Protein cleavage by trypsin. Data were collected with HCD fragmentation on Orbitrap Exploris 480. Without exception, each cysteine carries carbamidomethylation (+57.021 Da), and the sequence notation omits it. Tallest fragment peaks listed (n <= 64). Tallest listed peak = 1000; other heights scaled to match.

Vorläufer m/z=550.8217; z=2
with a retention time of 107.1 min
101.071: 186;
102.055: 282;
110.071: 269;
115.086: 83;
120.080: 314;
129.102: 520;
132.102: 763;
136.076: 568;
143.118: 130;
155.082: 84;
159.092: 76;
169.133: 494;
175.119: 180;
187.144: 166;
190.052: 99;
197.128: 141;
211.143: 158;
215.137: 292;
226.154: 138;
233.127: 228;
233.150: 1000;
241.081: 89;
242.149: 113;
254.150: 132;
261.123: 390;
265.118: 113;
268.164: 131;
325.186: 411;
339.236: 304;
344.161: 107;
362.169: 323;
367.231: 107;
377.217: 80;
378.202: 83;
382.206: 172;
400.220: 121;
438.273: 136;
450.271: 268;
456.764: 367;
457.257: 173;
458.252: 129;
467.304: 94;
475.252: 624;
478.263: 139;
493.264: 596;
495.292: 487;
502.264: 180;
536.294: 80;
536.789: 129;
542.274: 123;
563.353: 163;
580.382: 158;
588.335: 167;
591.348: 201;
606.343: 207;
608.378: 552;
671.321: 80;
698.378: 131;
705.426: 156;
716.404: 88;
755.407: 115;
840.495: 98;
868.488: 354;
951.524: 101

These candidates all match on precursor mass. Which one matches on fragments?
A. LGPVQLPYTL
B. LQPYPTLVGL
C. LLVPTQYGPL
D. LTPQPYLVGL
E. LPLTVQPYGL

A, LGPVQLPYTL.

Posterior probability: 99%
Explained peaks: 101.071 is immonium Q; 132.102 is y1; 136.076 is immonium Y; 143.118 is a2; 155.082 is internal GP; 169.133 is internal PV-CO; 197.128 is internal PV; 211.143 is internal LP; 215.137 is y2-H2O; 233.127 is internal PY-CO; 233.150 is y2; 242.149 is internal QL; 254.150 is internal GPV; 261.123 is internal PY; 265.118 is internal YT; 268.164 is b3; 325.186 is internal PVQ; 339.236 is a4; 344.161 is internal PYT-H2O; 362.169 is internal PYT; 367.231 is b4; 378.202 is y3-H2O; 382.206 is internal GPVQ; 438.273 is internal PVQL; 475.252 is y4-H2O; 478.263 is b5-NH3; 493.264 is y4; 495.292 is b5; 502.264 is internal QLPY; 580.382 is a6; 588.335 is y5-H2O; 591.348 is b6-NH3; 606.343 is y5; 608.378 is b6; 705.426 is b7; 716.404 is y6-H2O; 840.495 is a8; 868.488 is b8; 951.524 is b9-H2O